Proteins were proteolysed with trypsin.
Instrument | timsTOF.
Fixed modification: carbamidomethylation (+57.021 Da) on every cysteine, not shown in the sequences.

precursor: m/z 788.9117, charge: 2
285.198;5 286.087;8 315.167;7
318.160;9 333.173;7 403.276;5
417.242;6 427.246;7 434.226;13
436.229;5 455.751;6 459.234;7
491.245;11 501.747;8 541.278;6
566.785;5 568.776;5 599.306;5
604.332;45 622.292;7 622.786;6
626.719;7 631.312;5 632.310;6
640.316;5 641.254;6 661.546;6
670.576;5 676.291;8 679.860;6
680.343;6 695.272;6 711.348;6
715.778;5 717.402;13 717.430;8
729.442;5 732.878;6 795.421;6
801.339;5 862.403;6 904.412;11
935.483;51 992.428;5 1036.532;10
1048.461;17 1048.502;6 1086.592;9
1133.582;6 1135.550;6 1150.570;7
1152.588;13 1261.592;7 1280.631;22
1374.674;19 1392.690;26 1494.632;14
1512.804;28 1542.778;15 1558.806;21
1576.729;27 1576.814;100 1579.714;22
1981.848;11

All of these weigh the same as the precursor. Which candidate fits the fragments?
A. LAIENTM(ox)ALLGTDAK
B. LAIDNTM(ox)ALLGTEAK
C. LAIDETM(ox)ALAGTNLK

Answer A: LAIENTM(ox)ALLGTDAK. Number of matched b and y ions: 11 for A, 2 for B and 2 for C.

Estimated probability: 99%
Peak assignments:
333.173 y3+ +DAK
434.226 y4+ +T
491.245 y5+ +G
604.332 y6+ +L
717.402 y7+ +L
935.483 y9+ +M(ox)A
1036.532 y10+ +T
1150.570 y11+ +N
640.316 y12++ +E
1392.690 y13+ +I
1086.592 b10+
315.167 y3-H2O+
459.234 y9-H2O++
566.785 y11-H2O++
1261.592 y12-H2O+
631.312 y12-H2O++
1374.674 y13-H2O+
1576.814 precursor+